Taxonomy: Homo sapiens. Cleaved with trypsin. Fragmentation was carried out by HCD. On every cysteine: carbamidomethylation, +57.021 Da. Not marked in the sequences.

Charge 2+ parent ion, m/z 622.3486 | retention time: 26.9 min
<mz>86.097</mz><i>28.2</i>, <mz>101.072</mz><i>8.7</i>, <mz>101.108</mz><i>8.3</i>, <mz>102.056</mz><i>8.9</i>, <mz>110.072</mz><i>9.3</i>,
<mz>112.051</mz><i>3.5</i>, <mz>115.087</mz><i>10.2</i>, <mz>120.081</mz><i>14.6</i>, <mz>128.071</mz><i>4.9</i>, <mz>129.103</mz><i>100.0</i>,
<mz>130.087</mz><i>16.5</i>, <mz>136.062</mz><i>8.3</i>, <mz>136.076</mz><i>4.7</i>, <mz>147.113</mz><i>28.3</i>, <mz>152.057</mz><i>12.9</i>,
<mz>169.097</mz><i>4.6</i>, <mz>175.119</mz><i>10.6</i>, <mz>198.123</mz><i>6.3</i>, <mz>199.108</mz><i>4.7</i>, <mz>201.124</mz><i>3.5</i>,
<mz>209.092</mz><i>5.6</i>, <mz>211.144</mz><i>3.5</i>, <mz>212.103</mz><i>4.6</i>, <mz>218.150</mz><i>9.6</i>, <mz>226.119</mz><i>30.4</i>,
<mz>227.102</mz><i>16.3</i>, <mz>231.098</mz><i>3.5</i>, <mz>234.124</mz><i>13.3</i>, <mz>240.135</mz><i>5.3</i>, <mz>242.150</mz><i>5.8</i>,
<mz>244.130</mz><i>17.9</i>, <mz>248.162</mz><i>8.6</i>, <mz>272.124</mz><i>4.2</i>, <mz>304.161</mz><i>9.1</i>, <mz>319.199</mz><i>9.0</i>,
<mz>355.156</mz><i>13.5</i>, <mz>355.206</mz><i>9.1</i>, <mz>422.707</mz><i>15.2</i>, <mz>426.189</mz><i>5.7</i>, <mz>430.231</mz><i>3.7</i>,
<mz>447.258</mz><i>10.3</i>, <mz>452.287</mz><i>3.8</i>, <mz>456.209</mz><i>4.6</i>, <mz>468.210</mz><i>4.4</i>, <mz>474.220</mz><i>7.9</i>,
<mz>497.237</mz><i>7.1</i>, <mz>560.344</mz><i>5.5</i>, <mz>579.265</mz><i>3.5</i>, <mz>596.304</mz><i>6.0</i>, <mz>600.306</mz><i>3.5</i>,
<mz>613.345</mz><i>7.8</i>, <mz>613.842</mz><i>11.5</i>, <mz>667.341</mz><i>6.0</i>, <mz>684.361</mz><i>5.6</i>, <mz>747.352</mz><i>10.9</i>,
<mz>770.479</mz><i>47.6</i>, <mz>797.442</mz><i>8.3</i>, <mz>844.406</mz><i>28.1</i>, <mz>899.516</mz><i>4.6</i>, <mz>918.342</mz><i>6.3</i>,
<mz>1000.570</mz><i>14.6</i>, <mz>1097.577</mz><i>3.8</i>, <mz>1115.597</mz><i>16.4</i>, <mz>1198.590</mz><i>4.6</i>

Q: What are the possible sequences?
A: KDTEPLIQTAK
How sure: secure
Lower-ranked matches: nothing close

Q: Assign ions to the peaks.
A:
86.097 → immonium L/I
101.072 → immonium Q
101.108 → a1
102.056 → immonium E
129.103 → y1-H2O
130.087 → y1-NH3
147.113 → y1
201.124 → y2-NH3
211.144 → int. PL
218.150 → y2
226.119 → b2-H2O
227.102 → b2-NH3
231.098 → int. TE
242.150 → int. IQ
244.130 → b2
319.199 → y3
430.231 → y4-NH3
447.258 → y4
452.287 → int. PLIQ
456.209 → b4-H2O
474.220 → b4
560.344 → y5
613.345 → precursor-H2O 2+
613.842 → precursor-NH3 2+
684.361 → b6
770.479 → y7
797.442 → b7
899.516 → y8
1000.570 → y9
1097.577 → b10
1115.597 → y10

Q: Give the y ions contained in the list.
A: y1, y2, y3, y4, y5, y7, y8, y9 and y10.

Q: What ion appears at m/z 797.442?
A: The annotation at m/z 797.442 is b7, which stands for the first 7 residues (KDTEPLI), charge 1+.

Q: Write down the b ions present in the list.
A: b2, b4, b6, b7 and b10.

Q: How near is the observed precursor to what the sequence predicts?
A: Calculated m/z: 622.3483; error: +0.5 ppm.